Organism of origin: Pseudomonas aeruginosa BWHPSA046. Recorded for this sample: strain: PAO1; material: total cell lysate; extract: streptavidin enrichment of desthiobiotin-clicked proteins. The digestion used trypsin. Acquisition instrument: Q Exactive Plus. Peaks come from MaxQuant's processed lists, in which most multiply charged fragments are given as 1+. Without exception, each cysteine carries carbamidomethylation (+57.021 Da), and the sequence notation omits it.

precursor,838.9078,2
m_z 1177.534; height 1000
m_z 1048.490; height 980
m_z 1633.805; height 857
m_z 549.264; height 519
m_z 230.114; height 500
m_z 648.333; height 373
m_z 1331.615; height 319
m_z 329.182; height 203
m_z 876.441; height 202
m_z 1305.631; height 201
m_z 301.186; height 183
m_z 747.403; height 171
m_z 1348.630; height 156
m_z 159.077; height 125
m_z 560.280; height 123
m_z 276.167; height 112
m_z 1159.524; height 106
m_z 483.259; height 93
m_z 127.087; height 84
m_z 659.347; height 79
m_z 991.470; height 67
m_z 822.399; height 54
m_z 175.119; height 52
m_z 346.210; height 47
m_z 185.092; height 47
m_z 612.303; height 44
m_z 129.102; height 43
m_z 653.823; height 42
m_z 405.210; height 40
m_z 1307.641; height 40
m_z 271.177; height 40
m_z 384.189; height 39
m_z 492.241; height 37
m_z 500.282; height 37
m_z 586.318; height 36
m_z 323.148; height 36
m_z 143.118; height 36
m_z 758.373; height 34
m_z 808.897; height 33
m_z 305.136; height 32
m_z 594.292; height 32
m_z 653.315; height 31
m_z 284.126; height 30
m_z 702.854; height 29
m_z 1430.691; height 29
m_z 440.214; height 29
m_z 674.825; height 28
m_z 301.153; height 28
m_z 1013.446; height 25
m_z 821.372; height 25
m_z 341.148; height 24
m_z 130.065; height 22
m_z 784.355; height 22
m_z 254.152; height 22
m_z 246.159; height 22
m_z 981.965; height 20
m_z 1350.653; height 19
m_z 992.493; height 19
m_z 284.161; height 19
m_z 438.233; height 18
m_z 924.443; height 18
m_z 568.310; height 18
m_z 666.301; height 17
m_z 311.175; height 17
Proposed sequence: TGAVK(carb)EGDEVVGSETR - fairly confident, 90%
Mods: carbamylation on K5
Error: -0.2 ppm
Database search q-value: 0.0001
Stretches of unproven order: T1-G2
Assigned peaks:
m/z 1177.53: y11
m/z 1048.49: y10
m/z 549.26: y5
m/z 230.11: b3
m/z 648.33: y6
m/z 1331.62: y12-NH3
m/z 329.18: b4
m/z 876.44: y8
m/z 301.19: a4
m/z 747.40: y7
m/z 1348.63: y12
m/z 159.08: b2
m/z 276.17: y2
m/z 1159.52: y11-H2O
m/z 483.26: b5-NH3
m/z 991.47: y9
m/z 175.12: y1
m/z 612.30: b6-NH3
m/z 405.21: y3
m/z 271.18: int. VK(carb)
m/z 492.24: y4
m/z 500.28: b5
m/z 674.83: y12^2
m/z 301.15: int. K(carb)E
m/z 784.36: b8-NH3
m/z 311.18: b4-H2O